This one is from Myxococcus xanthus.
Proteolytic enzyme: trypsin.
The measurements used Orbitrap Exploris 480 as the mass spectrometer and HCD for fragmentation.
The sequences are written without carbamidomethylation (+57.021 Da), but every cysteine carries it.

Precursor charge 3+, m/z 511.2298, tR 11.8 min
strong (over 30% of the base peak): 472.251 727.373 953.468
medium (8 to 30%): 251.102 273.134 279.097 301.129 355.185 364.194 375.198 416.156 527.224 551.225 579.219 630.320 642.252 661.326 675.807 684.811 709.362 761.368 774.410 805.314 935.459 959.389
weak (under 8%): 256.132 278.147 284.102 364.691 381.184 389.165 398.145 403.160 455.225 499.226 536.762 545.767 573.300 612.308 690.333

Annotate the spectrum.
a2 at 251.102; internal-YH-28 at 273.134; y5-18^2+ at 278.147; b2 at 279.097; internal-YH at 301.129; y7-18^2+ at 355.185; y7^2+ at 364.194; y3 at 375.198; b6^2+ at 403.160; internal-DYH at 416.156; y4-17 at 455.225; y4 at 472.251; internal-YHPE at 527.224; y10-18^2+ at 536.762; y10^2+ at 545.767; a4 at 551.225; y5 at 573.300; b4 at 579.219; y6-18 at 612.308; y6 at 630.320; y12-18^2+ at 675.807; y12^2+ at 684.811; y7-18 at 709.362; y7 at 727.373; b6 at 805.314; y9-18 at 935.459; y9 at 953.468; b8 at 959.389

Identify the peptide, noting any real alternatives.
YDYHPEPGTPEAR
Estimated probability: 0.99

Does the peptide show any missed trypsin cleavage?
No missed sites.

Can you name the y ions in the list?
y3, y4, y5, y6, y7, y9, y10 and y12.